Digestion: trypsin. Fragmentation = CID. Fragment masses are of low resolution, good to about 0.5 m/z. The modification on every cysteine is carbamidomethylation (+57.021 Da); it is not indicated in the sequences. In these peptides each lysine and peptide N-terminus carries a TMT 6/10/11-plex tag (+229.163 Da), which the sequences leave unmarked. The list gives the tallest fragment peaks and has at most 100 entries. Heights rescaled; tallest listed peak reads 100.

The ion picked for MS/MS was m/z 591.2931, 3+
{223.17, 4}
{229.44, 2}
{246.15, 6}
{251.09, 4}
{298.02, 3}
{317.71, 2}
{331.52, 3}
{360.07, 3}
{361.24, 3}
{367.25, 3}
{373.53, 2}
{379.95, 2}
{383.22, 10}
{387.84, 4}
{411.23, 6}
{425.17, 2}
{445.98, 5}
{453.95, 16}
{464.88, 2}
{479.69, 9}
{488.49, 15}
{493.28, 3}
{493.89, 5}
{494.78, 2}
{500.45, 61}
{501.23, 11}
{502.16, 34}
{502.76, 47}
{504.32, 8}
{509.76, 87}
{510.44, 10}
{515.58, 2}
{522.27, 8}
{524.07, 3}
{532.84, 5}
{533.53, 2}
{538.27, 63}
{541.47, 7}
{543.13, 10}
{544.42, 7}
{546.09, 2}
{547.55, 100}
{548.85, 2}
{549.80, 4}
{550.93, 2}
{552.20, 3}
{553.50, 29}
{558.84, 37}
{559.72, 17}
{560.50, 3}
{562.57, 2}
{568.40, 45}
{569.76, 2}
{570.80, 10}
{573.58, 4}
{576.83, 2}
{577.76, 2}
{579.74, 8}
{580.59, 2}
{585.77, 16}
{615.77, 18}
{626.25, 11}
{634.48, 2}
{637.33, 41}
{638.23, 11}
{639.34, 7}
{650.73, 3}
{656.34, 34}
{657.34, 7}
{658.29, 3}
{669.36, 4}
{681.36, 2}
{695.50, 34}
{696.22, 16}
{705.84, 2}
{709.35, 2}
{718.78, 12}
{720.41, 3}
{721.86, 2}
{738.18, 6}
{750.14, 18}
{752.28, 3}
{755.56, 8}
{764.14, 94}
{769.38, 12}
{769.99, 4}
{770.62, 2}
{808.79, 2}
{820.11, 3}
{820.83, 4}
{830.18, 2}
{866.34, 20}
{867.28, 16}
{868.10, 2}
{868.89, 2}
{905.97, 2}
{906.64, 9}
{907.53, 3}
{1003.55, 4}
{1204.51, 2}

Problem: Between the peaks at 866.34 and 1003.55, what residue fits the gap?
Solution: A difference of 137.21 is observed; it matches histidine (H), residue mass 137.06.

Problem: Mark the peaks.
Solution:
246.15,y2+ +LN
383.22,y3+ +H
543.13,y4+ +C
656.34,y5+ +L
769.38,y6+ +I
906.64,y7+ +H
453.95,y7++
568.40,y9++ +TQ
626.25,y10++ +D
522.27,b2+ +YE
637.33,b3+ +D
866.34,b5+ +TQ
1003.55,b6+ +H
502.16,b6++
558.84,b7++ +I
615.77,b8++ +L
695.50,b9++ +C
764.14,b10++ +H
509.76,b10+++
547.55,b11+++ +L
720.41,b4-H2O+
638.23,b3+ 13C
657.34,y5+ 13C
907.53,y7+ 13C

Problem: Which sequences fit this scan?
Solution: YEDTQHILCHLN
Conf.: very high

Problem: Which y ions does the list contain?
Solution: y2, y3, y4, y5, y6, y7, y9 and y10.

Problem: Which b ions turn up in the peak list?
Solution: b2, b3, b5, b6, b7, b8, b9, b10 and b11.

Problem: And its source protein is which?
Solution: Ankyrin-1 (ANK1, P16157, Homo sapiens), residues 1349 to 1360 (not unique: other genes encoding it, 1).

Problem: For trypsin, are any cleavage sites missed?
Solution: None were missed.